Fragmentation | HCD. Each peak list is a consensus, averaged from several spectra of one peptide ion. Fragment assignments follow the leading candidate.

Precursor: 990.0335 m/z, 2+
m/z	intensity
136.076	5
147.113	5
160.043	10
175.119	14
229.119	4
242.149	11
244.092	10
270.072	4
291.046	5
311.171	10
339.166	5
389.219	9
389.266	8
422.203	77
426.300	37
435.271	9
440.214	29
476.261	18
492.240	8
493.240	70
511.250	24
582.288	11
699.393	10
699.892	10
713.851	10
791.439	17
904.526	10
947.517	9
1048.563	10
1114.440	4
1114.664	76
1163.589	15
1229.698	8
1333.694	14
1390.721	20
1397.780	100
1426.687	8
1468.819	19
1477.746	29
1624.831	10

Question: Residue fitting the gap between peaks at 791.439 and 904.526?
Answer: The gap equals 113.087 and corresponds to leucine or isoleucine (L/I), which has a residue mass of 113.084.

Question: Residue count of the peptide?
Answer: 19 residues long.

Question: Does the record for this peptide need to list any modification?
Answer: Yes, this peptide has cyclisation to pyroglutamate on E1.

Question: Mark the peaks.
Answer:
y1 175.119
y3 435.271
y7 791.439
y8 904.526
y10 1114.664
y11 1229.698
y13 1397.780
y13^2+ 699.393
y14 1468.819
b3 339.166
b4 440.214
b5 511.250
b6 582.288
b4-18 422.203
b5-18 493.240
a3 311.171
internal DL 229.119
internal GLA 242.149
y13^2+ isotope 699.892

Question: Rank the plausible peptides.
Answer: E[Glu->pyro-Glu]NITAAPADPILGLADLFR
How sure: 0.99

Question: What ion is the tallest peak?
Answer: The peak at m/z 1397.780 is assigned to y13, which represents the last 13 residues (PADPILGLADLFR), charge 1+.

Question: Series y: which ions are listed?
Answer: y1, y3, y7, y8, y10, y11, y13 and y14.